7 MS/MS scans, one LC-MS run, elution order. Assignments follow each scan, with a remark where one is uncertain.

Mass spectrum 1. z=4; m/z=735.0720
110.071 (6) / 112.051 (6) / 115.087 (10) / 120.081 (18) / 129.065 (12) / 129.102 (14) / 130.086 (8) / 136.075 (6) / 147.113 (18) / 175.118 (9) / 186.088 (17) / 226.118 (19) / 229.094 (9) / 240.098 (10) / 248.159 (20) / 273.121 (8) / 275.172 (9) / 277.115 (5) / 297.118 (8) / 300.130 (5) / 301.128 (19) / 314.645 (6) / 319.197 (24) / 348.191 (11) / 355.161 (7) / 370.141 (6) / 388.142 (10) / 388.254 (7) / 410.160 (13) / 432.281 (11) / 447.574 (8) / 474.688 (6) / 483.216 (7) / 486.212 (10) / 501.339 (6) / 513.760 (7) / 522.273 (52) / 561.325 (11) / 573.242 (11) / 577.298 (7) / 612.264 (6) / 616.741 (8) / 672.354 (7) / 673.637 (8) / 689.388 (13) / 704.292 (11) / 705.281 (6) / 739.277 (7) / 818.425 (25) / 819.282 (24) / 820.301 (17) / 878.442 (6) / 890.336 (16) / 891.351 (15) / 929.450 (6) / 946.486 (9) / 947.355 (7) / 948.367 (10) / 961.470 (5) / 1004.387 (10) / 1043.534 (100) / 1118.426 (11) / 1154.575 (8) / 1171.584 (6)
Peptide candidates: unidentified
Measured neutral mass: 2936.259 Da

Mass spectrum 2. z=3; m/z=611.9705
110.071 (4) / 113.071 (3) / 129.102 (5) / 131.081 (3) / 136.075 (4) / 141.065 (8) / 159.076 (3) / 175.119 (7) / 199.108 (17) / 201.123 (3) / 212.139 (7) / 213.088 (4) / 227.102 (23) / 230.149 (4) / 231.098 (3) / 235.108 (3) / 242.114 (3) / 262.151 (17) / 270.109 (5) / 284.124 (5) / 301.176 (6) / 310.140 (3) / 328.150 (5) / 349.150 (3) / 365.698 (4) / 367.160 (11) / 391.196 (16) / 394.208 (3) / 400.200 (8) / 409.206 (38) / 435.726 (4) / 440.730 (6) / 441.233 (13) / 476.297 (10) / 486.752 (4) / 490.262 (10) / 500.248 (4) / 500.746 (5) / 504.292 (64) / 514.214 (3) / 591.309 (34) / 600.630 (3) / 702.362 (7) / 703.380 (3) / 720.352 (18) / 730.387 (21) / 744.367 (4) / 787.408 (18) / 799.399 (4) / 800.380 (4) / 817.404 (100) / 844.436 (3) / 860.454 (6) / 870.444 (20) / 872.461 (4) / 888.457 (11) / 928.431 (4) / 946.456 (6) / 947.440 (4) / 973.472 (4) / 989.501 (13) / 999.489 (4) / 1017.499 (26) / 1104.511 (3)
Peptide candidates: no confident match
Measured neutral mass: 1832.890 Da

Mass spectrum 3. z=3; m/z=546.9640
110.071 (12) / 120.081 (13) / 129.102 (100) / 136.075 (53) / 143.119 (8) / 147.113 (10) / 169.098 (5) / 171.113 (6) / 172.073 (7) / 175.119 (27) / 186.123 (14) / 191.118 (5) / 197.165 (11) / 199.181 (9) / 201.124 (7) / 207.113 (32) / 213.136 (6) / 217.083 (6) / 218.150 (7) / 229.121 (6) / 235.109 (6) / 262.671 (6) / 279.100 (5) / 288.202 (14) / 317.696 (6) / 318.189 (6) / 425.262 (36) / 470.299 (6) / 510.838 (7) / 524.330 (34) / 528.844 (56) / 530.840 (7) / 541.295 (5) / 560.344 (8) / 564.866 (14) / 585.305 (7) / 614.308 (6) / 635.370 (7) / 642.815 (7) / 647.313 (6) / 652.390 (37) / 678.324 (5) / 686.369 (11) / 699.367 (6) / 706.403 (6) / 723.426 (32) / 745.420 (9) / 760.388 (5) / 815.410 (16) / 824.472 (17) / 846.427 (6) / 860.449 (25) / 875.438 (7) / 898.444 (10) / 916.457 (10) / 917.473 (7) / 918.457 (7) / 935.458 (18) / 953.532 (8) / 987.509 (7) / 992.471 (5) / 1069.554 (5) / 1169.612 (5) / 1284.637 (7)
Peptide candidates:
1) KLLDSQETAD(me)VHLR 0.70
2) KLLDSQE(me)TADVHLR 0.20
Measured neutral mass: 1637.870 Da
Fragment ions (top candidate):
y1	175.119
y2	288.202
y3	425.262
y3++	213.136
y4	524.330
y4++	262.671
y10	1169.612
y10++	585.305
y11	1284.637
y11++	642.815
y12++	699.367
b4	470.299
y5-H2O	635.370
y5-H2O++	318.189
y6-H2O	706.403
b8-NH3	898.444
parent-NH3+++	541.295
immonium H	110.071

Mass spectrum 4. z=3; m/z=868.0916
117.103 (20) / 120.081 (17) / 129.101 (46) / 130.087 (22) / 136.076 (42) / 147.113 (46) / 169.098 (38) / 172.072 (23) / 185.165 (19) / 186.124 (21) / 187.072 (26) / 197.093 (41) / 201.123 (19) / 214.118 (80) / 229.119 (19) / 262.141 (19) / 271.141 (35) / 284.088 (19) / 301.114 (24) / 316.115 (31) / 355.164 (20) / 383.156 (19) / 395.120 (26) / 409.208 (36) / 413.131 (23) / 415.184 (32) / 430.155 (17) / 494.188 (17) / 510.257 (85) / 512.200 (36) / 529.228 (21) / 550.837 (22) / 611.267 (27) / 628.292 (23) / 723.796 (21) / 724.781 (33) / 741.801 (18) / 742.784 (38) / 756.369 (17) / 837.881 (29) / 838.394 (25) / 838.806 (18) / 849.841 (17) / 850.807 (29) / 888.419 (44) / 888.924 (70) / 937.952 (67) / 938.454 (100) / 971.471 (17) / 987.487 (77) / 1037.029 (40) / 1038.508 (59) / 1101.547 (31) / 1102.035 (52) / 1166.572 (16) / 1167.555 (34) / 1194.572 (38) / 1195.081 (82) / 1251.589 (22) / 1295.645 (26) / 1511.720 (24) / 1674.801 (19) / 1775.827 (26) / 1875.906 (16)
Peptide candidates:
1) VNGEEVVVN(deam)YTDKDGEKTITFDK with an M+1 precursor 0.90
Modifications: deamidation on N9
Measured neutral mass: 2601.253 Da (M+1 peak)
Fragment ions:
y1	147.113
y2	262.141
y3	409.208
y4	510.257
y15	1775.827
y15++	888.419
y16++	937.952
y17++	987.487
y18++	1037.029
y19++	1101.547
y21++	1194.572
y22++	1251.589
b2	214.118
b3	271.141
b5	529.228
b6	628.292
y1-H2O	129.101
y1-NH3	130.087
b2-NH3	197.093
b4-NH3	383.156
b5-NH3	512.200
b6-NH3	611.267
a2	186.124
int. NG	172.072
int. GE	187.072
int. EV-CO	201.123
int. EV	229.119
int. NGE	301.114
int. GEE	316.115
int. GEEV	415.184
int. NGEE	430.155
immonium F	120.081
immonium Y	136.076
y15++ M+1	888.924
y16++ M+1	938.454
y21++ M+1	1195.081

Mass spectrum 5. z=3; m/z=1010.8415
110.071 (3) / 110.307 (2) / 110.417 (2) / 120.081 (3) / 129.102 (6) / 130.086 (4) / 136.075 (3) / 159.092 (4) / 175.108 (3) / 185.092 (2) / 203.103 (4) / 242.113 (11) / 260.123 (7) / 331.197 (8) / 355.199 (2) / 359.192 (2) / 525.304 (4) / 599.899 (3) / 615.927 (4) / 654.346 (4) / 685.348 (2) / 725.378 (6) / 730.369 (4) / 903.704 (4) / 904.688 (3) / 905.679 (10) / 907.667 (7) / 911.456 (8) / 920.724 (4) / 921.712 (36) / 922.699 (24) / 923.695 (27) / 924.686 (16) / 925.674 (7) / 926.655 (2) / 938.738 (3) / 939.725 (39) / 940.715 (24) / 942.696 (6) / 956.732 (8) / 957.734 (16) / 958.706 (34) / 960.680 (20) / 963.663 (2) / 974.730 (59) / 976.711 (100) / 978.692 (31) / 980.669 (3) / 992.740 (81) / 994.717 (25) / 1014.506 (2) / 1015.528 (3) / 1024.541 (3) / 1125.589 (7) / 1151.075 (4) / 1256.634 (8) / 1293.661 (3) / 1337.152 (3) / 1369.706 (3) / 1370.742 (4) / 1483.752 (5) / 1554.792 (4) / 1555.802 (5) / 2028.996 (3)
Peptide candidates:
1) TTGVSGNLSSVGSDTLANLMTLW(ox)AE(me)GYKK 0.40
Measured neutral mass: 3029.503 Da
Fragment ions:
y6++	355.199
y7	911.456
y8	1024.541
y9	1125.589
y10	1256.634
y11	1369.706
y12	1483.752
y13	1554.792
y18++	1014.506
y21++	1151.075
b2	203.103
b3	260.123
b4	359.192
b8	730.369
y1-H2O	129.102
y1-NH3	130.086
b2-H2O	185.092
b3-H2O	242.113
a2	175.108
a4	331.197
immonium Y	136.075
immonium W	159.092
y13 M+1	1555.802

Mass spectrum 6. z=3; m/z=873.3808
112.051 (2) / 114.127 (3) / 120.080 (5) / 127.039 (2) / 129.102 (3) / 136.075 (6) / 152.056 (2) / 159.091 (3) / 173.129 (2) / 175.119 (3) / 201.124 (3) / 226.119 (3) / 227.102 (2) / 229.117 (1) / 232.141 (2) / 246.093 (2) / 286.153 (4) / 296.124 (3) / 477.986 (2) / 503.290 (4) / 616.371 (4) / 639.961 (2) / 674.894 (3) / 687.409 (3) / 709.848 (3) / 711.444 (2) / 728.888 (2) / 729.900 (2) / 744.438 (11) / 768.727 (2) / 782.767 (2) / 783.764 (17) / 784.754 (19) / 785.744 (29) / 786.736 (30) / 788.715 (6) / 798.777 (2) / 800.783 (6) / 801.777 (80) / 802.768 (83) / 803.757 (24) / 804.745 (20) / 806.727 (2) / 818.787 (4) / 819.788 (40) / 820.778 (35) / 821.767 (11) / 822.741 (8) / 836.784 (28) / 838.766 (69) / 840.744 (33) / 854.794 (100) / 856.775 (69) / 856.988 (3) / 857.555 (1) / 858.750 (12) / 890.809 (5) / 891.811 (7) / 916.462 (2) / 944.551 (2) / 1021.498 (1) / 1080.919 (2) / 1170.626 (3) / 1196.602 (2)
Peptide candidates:
1) VWC(mmts)FLGDGEC(mmts)DEPESLGAISLAGR with an M+2 precursor 0.80
Measured neutral mass: 2617.121 Da (M+2 peak)
Fragment ions:
y1	175.119
y2	232.141
y5	503.290
y6	616.371
y7	687.409
y8	744.438
y10	944.551
y12	1170.626
b2	286.153
immonium F	120.080
immonium W	159.091

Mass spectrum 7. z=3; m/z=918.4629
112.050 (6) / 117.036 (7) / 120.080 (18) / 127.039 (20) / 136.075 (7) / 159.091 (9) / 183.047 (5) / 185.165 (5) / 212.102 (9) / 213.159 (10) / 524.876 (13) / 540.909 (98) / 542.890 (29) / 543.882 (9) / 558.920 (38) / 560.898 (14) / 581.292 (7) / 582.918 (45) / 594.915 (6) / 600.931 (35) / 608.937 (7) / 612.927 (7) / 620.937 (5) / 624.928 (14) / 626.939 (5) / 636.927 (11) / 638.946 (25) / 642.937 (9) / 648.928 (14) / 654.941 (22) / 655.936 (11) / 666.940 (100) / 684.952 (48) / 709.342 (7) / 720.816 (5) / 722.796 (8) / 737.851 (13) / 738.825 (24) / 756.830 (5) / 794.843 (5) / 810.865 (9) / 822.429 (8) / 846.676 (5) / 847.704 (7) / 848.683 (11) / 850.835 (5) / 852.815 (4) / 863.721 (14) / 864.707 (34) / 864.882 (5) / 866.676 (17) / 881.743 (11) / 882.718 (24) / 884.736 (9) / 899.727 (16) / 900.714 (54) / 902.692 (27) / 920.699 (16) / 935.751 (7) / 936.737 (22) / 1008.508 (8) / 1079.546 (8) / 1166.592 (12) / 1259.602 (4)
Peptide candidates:
1) IVMPNPASSGTGFLDVSAWLQTFGEK with an M+1 precursor 0.90
Modifications: none
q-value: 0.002
Measured neutral mass: 2752.367 Da (M+1 peak)
Fragment ions:
y5	581.292
y6	709.342
y7	822.429
y8	1008.508
y9	1079.546
y10	1166.592
b2	213.159
b13	1259.602
a2	185.165
immonium F	120.080
immonium W	159.091

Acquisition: The peptides result from digestion with trypsin. Tandem mass spectra were obtained on Orbitrap Exploris 480 by means of HCD fragmentation.